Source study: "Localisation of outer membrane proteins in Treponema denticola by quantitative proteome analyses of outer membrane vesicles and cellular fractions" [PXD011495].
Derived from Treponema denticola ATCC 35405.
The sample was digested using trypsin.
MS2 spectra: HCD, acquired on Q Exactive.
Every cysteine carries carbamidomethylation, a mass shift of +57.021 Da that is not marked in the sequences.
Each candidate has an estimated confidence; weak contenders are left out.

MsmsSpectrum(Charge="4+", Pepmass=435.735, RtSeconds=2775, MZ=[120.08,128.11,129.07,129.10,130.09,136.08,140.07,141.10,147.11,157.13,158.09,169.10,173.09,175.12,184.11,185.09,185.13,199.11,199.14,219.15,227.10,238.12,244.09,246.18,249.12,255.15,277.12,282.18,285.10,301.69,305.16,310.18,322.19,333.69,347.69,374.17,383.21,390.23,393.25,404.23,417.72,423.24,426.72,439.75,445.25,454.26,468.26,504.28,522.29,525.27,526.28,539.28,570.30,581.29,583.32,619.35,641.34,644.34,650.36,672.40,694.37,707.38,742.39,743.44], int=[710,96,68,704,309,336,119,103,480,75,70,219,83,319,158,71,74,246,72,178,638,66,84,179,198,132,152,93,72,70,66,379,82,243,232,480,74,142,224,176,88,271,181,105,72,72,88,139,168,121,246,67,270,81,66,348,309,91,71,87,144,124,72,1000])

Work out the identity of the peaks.
120.08: immonium F; 129.10: y1-18; 130.09: y1-17; 147.11: y1; 244.09: int AGD; 246.18: y2; 282.18: int PAI; 310.18: y5^2; 347.69: b6^2; 374.17: int PEF; 393.25: y3; 404.23: b7^2; 439.75: b8^2; 468.26: b9^2; 504.28: y4-18; 522.29: y4; 525.27: int PAIAGD; 526.28: b4; 619.35: y5; 694.37: b6

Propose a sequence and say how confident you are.
LKM[Oxidation]HPAIAGDAPEFVK
Reliability: confident

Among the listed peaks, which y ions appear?
y1, y2, y3, y4 and y5.